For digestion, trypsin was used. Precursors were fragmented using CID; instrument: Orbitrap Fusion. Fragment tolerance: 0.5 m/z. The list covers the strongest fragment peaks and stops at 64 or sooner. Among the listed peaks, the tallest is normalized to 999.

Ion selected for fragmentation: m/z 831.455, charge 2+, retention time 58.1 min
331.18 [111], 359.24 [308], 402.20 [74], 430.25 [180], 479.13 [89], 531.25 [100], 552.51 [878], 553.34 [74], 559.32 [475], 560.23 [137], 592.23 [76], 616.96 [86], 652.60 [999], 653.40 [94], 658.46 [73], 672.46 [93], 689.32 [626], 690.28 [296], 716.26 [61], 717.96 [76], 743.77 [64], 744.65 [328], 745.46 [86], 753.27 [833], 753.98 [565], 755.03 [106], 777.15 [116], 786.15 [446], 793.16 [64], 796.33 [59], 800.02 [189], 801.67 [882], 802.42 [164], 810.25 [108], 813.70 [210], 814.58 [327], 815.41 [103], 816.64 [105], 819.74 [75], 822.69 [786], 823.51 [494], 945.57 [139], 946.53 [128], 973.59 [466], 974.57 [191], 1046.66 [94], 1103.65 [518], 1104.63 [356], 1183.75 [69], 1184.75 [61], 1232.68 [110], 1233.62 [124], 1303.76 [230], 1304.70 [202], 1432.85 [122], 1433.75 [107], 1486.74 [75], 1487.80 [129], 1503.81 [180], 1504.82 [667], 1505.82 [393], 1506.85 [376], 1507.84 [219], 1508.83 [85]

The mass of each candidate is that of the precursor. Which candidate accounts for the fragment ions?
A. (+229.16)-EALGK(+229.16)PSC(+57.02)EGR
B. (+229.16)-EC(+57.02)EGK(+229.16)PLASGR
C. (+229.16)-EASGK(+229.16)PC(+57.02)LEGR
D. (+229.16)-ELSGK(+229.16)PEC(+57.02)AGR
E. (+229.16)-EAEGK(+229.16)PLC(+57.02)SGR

It's E: (+229.16)-EAEGK(+229.16)PLC(+57.02)SGR.

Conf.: confident, 99%
Labelled peaks: 331.18: a1; 359.24: b1; 402.20: a2; 430.25: b2; 479.13: y4; 531.25: a3; 552.51: y8²⁺; 559.32: b3; 560.23: b3+i; 592.23: y5; 616.96: y9²⁺; 652.60: y10²⁺; 672.46: b8²⁺ or y6-NH3; 689.32: y6; 690.28: y6+i; 744.65: b10²⁺; 822.69: p-H2O²⁺; 945.57: a5; 973.59: b5; 974.57: b5+i; 1046.66: y7; 1103.65: y8; 1104.63: y8+i; 1183.75: b7; 1184.75: b7+i; 1232.68: y9; 1303.76: y10; 1304.70: y10+i; 1487.80: b10